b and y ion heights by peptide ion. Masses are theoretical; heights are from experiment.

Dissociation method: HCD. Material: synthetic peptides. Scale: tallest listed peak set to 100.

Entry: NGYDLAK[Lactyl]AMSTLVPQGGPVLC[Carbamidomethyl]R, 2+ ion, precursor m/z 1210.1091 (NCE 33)
172.072 34 b2
175.119 100 y1
335.135 30 b3
450.162 48 b4
634.283 29 b6
701.376 27 y6
834.399 27 b7
905.436 27 b8
1036.477 30 b9

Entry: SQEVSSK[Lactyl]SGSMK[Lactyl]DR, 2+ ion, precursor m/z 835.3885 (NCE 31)
175.119 42 y1
216.098 80 b2
290.146 8 y2
345.140 100 b3
444.209 15 b4
490.262 11 y3
526.756 2 y8 2+
531.241 2 b5
618.273 4 b6
621.302 8 y4
663.322 1 y11 2+
708.334 7 y5
727.843 1 y12 2+
748.333 5 b13 2+
765.356 32 y6
852.388 50 y7
905.421 2 b8
1049.475 1 b10
1052.504 16 y8
1139.536 34 y9
1180.515 1 b11
1226.568 83 y10
1325.637 28 y11
1454.679 11 y12

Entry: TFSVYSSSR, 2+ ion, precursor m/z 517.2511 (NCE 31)
175.119 44 y1
249.123 33 b2
262.151 3 y2
300.143 4 y5 2+
336.155 10 b3
349.183 5 y3
436.215 21 y4
599.278 60 y5
685.319 1 b6
698.347 21 y6
785.379 100 y7
932.447 3 y8

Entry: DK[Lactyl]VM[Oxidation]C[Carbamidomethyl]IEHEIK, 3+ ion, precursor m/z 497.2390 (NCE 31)
147.113 100 y1
260.197 18 y2
263.653 1 y4 2+
316.150 46 b2
389.239 4 y3
415.219 16 b3
418.188 1 b6 2+
464.731 1 y7 2+
526.298 17 y4
562.254 3 b4
587.783 1 y9 2+
655.341 13 y5
768.425 23 y6
964.411 1 b7
1101.470 1 b8

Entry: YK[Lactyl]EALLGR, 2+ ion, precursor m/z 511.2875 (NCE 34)
175.119 11 y1
232.140 8 y2
345.224 11 y3
364.187 15 b2
429.756 5 y7 2+
458.309 11 y4
493.229 6 b3
529.346 35 y5
564.266 2 b4
658.388 100 y6
858.504 28 y7

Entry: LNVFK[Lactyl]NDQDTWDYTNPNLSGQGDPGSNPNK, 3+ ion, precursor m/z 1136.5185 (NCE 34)
147.113 2 y1
228.134 38 b2
261.156 6 y2
327.203 15 b3
357.182 1 y7 2+
358.208 34 y3
472.251 9 y4
474.271 3 b4
559.283 4 y5
616.305 3 y6
674.387 7 b5
713.358 100 y7
741.353 5 y15 2+
788.430 1 b6
828.385 3 y8
885.406 12 y9
903.457 3 b7
1013.465 3 y10
1031.516 2 b8
1070.486 12 y11
1146.543 2 b9
1157.518 17 y12
1247.590 2 b10
1270.602 4 y13
1384.645 2 y14
1481.698 8 y15

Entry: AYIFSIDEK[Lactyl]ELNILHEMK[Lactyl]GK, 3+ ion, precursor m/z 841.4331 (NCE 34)
147.113 23 y1
204.134 13 y2
235.108 100 b2
348.192 35 b3
404.250 23 y3
535.291 12 y4
664.333 17 y5
792.427 9 y12 2+
801.392 38 y6
914.461 46 y14 2+
914.476 46 y7
971.004 6 y15 2+
1014.520 12 y16 2+
1027.560 11 y8
1088.054 11 y17 2+
1141.603 25 y9
1254.688 13 y10
1383.730 27 y11

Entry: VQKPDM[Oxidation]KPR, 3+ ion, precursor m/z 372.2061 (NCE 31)
175.119 17 y1
200.637 1 y3 2+
228.134 37 b2
272.172 54 y2
274.155 50 y4 2+
356.229 2 b3
380.195 47 y6 2+
400.267 10 y3
444.242 100 y7 2+
508.271 21 y8 2+
547.302 16 y4
568.309 16 b5
662.329 3 y5
759.382 69 y6

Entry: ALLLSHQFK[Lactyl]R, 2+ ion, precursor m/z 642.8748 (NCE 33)
175.119 24 y1
185.128 52 b2
298.213 41 b3
375.235 6 y2
394.214 24 y5 2+
411.297 3 b4
437.730 24 y6 2+
494.272 23 y7 2+
498.329 1 b5
522.303 18 y3
550.814 26 y8 2+
607.356 3 y9 2+
635.388 2 b6
650.362 35 y4
763.446 3 b7
787.421 42 y5
874.453 100 y6
910.515 2 b8
987.537 63 y7
1100.621 31 y8
1110.631 2 b9

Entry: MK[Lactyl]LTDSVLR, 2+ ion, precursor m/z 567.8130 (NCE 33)
175.119 13 y1
288.203 3 y2
332.164 35 b2
387.271 1 y3
445.248 6 b3
474.303 21 y4
502.293 4 y8 2+
546.296 1 b4
589.330 10 y5
690.378 52 y6
803.462 100 y7
1003.578 16 y8

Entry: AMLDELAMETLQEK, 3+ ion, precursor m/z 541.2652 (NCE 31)
147.113 23 y1
203.085 45 b2
259.153 4 y4 2+
309.676 4 y5 2+
316.169 7 b3
374.198 3 y6 2+
404.214 22 y3
431.196 27 b4
439.718 2 y7 2+
517.298 24 y4
531.779 9 y9 2+
560.238 36 b5
596.300 9 y10 2+
618.346 100 y5
673.323 13 b6
744.360 26 b7
747.388 84 y6
875.400 2 b8
878.429 37 y7
949.466 21 y8
1191.593 4 y10

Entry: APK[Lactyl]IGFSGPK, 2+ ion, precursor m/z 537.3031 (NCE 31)
147.113 11 y1
169.097 12 b2
244.166 6 y2
301.187 6 y3
353.200 1 y7 2+
369.213 37 b3
387.213 1 b7 2+
388.219 7 y4
453.258 9 y8 2+
482.297 5 b4
501.785 100 y9 2+
535.287 4 y5
592.309 32 y6
686.387 1 b6
705.393 50 y7
773.419 1 b7
905.509 28 y8
927.493 1 b9
1002.562 3 y9